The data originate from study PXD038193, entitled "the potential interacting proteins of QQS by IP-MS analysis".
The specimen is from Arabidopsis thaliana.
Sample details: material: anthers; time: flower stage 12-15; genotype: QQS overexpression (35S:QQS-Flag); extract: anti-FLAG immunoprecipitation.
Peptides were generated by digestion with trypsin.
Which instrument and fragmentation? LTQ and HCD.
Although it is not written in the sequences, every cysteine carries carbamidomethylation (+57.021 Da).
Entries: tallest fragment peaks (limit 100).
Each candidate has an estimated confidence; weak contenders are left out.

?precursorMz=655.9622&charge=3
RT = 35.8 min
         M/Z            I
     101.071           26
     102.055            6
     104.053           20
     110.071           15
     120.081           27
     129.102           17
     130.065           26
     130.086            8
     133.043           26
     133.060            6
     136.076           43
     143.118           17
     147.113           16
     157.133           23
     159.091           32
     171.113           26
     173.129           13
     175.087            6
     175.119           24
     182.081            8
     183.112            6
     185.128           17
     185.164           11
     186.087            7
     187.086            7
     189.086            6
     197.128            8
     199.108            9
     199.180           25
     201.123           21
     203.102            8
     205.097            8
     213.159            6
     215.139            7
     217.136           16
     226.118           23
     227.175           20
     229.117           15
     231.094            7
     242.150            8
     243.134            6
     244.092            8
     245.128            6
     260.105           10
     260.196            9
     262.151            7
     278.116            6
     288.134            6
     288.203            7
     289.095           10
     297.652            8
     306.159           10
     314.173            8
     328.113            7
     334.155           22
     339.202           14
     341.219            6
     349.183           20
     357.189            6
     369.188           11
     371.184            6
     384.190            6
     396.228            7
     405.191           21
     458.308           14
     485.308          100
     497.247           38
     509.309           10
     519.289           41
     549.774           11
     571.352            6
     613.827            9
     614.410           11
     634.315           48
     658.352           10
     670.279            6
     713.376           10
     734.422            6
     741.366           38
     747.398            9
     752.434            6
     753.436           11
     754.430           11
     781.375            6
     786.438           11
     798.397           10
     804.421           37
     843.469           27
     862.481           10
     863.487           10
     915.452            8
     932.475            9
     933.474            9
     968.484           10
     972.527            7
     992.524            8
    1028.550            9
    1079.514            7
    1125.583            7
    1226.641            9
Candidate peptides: {"VGSNNESWCQGLDGLSSR": "high, 90%"}
PTMs: only the fixed ones | Chemical formula: C79H124N26O31S | Intensity explained: 24% | Bonds covered: 8 of 17 | Precursor neutral mass: 1964.865 Da | Termini: one end was not made by the enzyme | Stretches of unproven order: V1-C9, G14-L15
Ion assignments:
- immonium Q, 101.071
- immonium E, 102.055
- a2+, 129.102
- immonium C(cam), 133.043
- immonium W, 159.091
- y1+, 175.119
- b3-H2O+, 226.118
- y2+, 262.151
- y3+, 349.183
- y5+, 519.289
- y6+, 634.315
- b7-H2O+, 670.279
- y7+, 747.398
- y8+, 804.421
- y9-NH3+, 915.452
- y9+, 932.475
- y9+ iso1, 933.474